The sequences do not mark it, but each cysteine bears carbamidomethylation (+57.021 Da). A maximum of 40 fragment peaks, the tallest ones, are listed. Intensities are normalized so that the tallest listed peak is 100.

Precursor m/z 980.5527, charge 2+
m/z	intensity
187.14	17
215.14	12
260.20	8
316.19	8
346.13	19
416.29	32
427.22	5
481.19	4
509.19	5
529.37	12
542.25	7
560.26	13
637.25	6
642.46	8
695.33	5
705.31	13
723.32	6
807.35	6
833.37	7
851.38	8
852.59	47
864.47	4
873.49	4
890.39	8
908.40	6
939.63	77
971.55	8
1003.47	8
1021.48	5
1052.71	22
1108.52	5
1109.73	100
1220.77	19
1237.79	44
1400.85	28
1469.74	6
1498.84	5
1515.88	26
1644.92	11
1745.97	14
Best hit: TITQ(+0.98)DYQGLSPLLIGVLK
Confidence: 99%
Chemical formula: C90H150N20O28
Error: -1.0 ppm
Matched intensity: 95%
Protein's organism: Ferrimicrobium acidiphilum
Measured neutral mass: 1959.091 Da
Peak annotations: 187.14 is a2, 215.14 is b2, 260.20 is y2, 316.19 is b3, 346.13 is int TQ(+0.98)D, 416.29 is y4, 427.22 is b4-H2O, 509.19 is int TQ(+0.98)DY, 529.37 is y5, 542.25 is b5-H2O, 560.26 is b5, 642.46 is y6, 695.33 is a6, 705.31 is b6-H2O, 723.32 is b6, 833.37 is b7-H2O, 851.38 is b7, 852.59 is y8, 873.49 is y16++, 890.39 is b8-H2O, 908.40 is b8, 939.63 is y9, 971.55 is precursor-H2O++, 1003.47 is b9-H2O, 1021.48 is b9, 1052.71 is y10, 1108.52 is b10, 1109.73 is y11, 1220.77 is y12-NH3, 1237.79 is y12, 1400.85 is y13, 1515.88 is y14, 1644.92 is y15, 1745.97 is y16

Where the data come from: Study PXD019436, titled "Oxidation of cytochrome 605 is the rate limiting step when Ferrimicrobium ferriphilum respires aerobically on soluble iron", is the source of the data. organism=Ferrimicrobium acidiphilum DSM 19497. Digestion enzyme: trypsin. Data were collected with HCD fragmentation on Orbitrap Fusion.